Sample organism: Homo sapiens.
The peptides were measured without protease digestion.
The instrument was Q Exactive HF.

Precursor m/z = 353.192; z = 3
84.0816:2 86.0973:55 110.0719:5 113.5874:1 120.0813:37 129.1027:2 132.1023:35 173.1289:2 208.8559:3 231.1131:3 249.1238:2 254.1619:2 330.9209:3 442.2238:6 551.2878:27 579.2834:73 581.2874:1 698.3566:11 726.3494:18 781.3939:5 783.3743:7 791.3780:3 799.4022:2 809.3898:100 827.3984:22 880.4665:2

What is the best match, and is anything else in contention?
RPMGHFTVL
Est. probability: 99%

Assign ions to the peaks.
b7-H2O	809.3898
b5	579.2834
imm. L/I	86.0973
imm. F	120.0813
y1	132.1023
a5	551.2878
b7	827.3984
b6	726.3494
a6	698.3566
b4	442.2238
imm. H	110.0719
internal FT-H2O	231.1131
b2	254.1619
a7	799.4022
internal FT	249.1238